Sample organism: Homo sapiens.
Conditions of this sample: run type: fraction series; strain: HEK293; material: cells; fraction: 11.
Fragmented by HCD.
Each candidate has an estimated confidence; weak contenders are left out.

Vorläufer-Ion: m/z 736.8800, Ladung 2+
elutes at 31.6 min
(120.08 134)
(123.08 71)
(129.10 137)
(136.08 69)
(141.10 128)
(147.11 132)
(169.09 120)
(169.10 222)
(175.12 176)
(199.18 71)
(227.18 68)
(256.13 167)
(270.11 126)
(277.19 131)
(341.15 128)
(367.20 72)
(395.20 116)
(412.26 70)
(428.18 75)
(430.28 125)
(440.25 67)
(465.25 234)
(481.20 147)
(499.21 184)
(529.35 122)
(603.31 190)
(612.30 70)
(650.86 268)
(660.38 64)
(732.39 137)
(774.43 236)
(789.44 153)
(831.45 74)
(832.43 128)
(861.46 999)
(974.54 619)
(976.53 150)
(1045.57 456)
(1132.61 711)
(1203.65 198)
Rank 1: GDPASALSNMVAALR
Estimated probability: 99%
Mods: none
Error: +0.1 ppm
Matched intensity: 70%
Bond coverage: 11 of 14
Protein match: Fatty acid synthase (FASN, P49327)
Protein positions: 1323-1337
Stretches of unproven order: G1-D2, A12-L14
Matched peaks: 141.10 internal-PA-CO, 169.10 internal-PA, 175.12 y1, 256.13 internal-PAS, 270.11 b3, 341.15 b4, 428.18 b5, 430.28 y4, 440.25 internal-PASAL, 481.20 b6-H2O, 499.21 b6, 529.35 y5, 612.30 b7, 650.86 y13 2+, 660.38 y6, 774.43 y7, 861.46 y8, 974.54 y9, 1045.57 y10, 1132.61 y11, 1203.65 y12